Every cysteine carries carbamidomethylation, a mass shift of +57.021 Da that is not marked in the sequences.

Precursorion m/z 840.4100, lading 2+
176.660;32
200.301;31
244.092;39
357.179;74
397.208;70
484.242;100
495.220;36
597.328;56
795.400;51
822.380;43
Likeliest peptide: DQLLEGATGVFGDETK
Certainty: 60%
Competing matches: other - 40%
Measured neutral mass: 1678.805 Da
Assignments: 795.400 (y7), 244.092 (b2), 357.179 (b3)

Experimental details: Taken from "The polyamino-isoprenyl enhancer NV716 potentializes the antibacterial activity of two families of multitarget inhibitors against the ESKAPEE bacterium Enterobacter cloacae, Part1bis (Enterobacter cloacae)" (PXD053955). Material from Enterobacter cloacae was analysed. Experimental condition: strain: ATCC 23355; material: cell lysate; extract: streptavidin enrichment of click-labelled proteins. Protein cleavage by trypsin. Spectra were acquired on Q Exactive Plus. Multiply charged fragments may be listed at their singly charged m/z, since the data were charge-deconvoluted.